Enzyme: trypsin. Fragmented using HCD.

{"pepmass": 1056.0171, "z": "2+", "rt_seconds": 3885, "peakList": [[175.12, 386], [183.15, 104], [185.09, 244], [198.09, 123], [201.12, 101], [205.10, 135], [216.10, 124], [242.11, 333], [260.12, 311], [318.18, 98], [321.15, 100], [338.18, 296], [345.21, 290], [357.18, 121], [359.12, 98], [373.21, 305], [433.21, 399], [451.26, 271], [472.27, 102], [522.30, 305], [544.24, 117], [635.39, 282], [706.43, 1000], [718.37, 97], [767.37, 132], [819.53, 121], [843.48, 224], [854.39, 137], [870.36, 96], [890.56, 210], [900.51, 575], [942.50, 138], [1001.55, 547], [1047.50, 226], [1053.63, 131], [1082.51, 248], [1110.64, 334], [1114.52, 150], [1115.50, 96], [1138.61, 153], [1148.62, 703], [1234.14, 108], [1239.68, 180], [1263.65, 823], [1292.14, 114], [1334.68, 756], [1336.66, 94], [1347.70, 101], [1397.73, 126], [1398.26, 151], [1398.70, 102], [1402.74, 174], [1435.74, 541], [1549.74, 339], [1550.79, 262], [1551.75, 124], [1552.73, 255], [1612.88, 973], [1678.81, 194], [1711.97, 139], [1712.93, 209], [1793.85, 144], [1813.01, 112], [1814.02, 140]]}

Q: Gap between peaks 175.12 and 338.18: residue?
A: With a residue mass of 163.06, tyrosine (Y) matches the gap of 163.06.

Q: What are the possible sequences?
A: FGLDENTADFTGHALALYR
Match probability: 99%
Lower-ranked matches: none

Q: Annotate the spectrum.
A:
| m/z | ion |
|---|---|
| 175.12 | y1+ |
| 338.18 | y2+ |
| 451.26 | y3+ |
| 522.30 | y4+ |
| 635.39 | y5+ |
| 706.43 | y6+ |
| 843.48 | y7+ |
| 900.51 | y8+ |
| 1001.55 | y9+ |
| 1148.62 | y10+ |
| 1263.65 | y11+ |
| 1334.68 | y12+ |
| 1435.74 | y13+ |
| 718.37 | y13++ |
| 1678.81 | y15+ |
| 1793.85 | y16+ |
| 205.10 | b2+ |
| 318.18 | b3+ |
| 433.21 | b4+ |
| 321.15 | y2-NH3+ |
| 544.24 | b5-H2O+ |
| 1047.50 | parent-NH3++ |
| 198.09 | int NT-H2O |
| 216.10 | int NT |
| 359.12 | int DEN |